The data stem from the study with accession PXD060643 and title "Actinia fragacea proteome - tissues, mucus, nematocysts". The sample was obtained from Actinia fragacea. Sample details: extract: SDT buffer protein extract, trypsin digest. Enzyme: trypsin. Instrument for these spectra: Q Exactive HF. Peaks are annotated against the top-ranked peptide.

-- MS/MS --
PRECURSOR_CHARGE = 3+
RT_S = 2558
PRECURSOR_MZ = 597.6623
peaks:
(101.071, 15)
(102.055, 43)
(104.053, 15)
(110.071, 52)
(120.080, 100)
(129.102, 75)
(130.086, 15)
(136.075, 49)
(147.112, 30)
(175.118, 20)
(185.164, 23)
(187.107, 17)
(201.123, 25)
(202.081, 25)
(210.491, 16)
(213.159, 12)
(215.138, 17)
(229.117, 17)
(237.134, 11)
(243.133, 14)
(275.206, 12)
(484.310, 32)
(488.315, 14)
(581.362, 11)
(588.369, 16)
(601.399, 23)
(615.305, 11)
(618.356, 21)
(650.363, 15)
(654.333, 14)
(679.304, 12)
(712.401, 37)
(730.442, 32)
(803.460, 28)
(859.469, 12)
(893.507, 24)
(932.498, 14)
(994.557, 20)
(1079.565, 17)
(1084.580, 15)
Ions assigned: y1 +K 147.112 | y2 +K 275.206 | y5 +AEI 588.369 | y7 +SQ 803.460 | y8 +E 932.498 | y9 +F 1079.565 | y11^2 +PM 654.333 | b4 484.310 | b5 +P 581.362 | b6 +M 712.401 | b7 +F 859.469 | y1-18 129.102 | y1-17 130.086 | imm(Q) 101.071 | imm(E) 102.055 | imm(M) 104.053 | imm(F) 120.080
Peptide: KLEIPMFESQAEIKK (99%)
Error: +0.1 ppm | Explained intensity: 50% | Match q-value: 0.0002 | Neutral mass: 1789.965 Da | Order not fixed by the main ion series: K1-I4, S9-Q10, A11-I13